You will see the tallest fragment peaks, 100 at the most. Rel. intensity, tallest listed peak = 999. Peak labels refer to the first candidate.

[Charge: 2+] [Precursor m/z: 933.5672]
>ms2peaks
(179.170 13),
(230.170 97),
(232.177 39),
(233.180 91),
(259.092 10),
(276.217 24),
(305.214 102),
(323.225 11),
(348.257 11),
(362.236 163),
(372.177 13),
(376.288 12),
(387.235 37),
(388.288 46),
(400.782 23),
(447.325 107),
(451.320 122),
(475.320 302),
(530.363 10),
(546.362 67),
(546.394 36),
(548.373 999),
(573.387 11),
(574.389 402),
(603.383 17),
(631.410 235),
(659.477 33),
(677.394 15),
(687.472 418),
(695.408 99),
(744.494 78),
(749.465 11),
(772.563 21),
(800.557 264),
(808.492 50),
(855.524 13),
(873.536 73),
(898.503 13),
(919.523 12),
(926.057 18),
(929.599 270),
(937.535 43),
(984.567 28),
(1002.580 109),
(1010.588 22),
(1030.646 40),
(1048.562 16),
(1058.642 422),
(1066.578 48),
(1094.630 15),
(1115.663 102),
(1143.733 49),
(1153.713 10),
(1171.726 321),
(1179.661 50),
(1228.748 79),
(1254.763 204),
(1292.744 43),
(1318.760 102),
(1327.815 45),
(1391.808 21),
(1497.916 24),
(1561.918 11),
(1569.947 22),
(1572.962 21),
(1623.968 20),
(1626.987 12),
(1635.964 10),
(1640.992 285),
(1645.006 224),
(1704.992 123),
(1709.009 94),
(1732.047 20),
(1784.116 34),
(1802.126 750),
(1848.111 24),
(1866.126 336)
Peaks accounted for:
259.09 int(EE)
305.21 cleaved tag
362.24 b1
372.18 int(LEE)
447.33 a2
451.32 y1
475.32 b2
530.36 y2-H2O
546.39 a3
548.37 y2
574.39 b3
631.41 y3-CH4SO
659.48 a4
677.39 y3-H2O
687.47 b4
695.41 y3
744.49 y4-CH4SO
772.56 a5
800.56 b5
808.49 y4
873.54 y5-CH4SO
919.52 y5-H2O
929.60 b6
937.54 y5
1002.58 y6-CH4SO
1030.65 a7
1048.56 y6-H2O
1058.64 b7
1066.58 y6
1115.66 y7-CH4SO
1143.73 a8
1153.71 b8-H2O
1171.73 b8
1179.66 y7
1228.75 y8-CH4SO
1254.76 b9-CH4SO
1292.74 y8
1318.76 b9
1327.82 y9-CH4SO
1391.81 y9
1866.13 precursor
Candidate: [TMTpro]-GIVLLEELM[Oxidation]PK[TMTpro] (99%)
Modifications: a TMTpro tag on the N-terminus, oxidation on M9 and a TMTpro tag on K11; Monoisotopic mass: 1865.1193 Da; Protein: Mitochondrial fission 1 protein (FIS1, A0A9F2R4C5); Measured neutral mass: 1865.120 Da; Order not shown by the fragments: none

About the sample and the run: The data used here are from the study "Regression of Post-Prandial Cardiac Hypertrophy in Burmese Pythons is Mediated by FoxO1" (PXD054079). This sample is of Python bivittatus origin. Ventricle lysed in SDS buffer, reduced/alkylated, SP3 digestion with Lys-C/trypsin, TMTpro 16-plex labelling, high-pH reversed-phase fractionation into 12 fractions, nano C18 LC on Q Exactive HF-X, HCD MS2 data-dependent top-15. Sample conditions: material: heart ventricle tissue; mixed: pooled feeding timepoints (TMT multiplex). Enzymatic digestion was performed using trypsin. Instrument = Q Exactive HF-X. Peaks come from MaxQuant's processed lists, in which most multiply charged fragments are given as 1+.